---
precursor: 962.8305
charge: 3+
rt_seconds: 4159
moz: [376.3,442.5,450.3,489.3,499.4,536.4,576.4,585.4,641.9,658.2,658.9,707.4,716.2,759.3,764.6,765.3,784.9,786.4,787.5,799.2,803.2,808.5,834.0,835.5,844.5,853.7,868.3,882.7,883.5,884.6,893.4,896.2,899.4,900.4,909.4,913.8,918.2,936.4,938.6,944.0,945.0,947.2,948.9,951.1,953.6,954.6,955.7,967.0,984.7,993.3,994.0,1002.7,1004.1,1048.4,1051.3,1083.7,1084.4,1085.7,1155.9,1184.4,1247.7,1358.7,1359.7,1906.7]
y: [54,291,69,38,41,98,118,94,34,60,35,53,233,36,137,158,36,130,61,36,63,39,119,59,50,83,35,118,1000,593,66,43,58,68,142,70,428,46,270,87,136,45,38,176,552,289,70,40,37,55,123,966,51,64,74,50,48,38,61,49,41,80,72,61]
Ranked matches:
1. [+229.1629]-K[+229.1629]AGS[+79.9663]DGDIMDSSTEAPPISIK[+229.1629] (0.99)
PTMs: a TMT 6/10/11-plex tag on the N-terminus, a TMT 6/10/11-plex tag on K1, phosphorylation on S4 and a TMT 6/10/11-plex tag on K21; Calculated monoisotopic mass: 2885.4702 Da; Mass error: -0.2 ppm; Bonds covered: 13 of 20; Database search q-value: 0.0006; Protein match: Capping protein, Arp2/3 and myosin-I linker protein 2 (CARMIL2, Q6F5E8); Protein positions: 1243-1263; Taxon: Homo sapiens
Peaks accounted for:
376.3: y1 +K[+229.1629]
489.3: y2 +I
576.4: y3 +S
786.4: y5 +PI
883.5: y6 +P
442.5: y6²⁺
954.6: y7 +A
1083.7: y8 +E
1358.7: y11 +SST
499.4: b5²⁺
585.4: b7²⁺ +GD
641.9: b8²⁺ +I
707.4: b9²⁺ +M
765.3: b10²⁺ +D
808.5: b11²⁺ +S
967.0: b14²⁺ +STE
1002.7: b15²⁺ +A
1155.9: b18²⁺ +PPI
450.3: b5-H3PO4²⁺
536.4: b7-H3PO4²⁺
716.2: b10-H3PO4²⁺
759.3: b11-H3PO4²⁺
853.7: b13-H3PO4²⁺
893.4: b13-H2O²⁺
918.2: b14-H3PO4²⁺
953.6: b15-H3PO4²⁺
787.5: y5+i
884.6: y6+i
955.7: y7+i
1359.7: y11+i

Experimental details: Taxon: Homo sapiens. Nuclear/cytosolic fractionation; LysC/trypsin digestion, TMT labelling and pooling, Fe-NTA phosphopeptide enrichment, high-pH reversed-phase fractionation (6 fractions); nanoLC on Accucore150 C18, Orbitrap Fusion Lumos, SPS-MS3 TMT. Sample conditions: strain: HEK293T; material: cells; extract: phosphopeptide enrichment (Fe-NTA); fraction: 6. Digested with trypsin. Instrument: Orbitrap Fusion Lumos (fragmentation by CID). Fragment masses are of low resolution, good to about 0.5 m/z.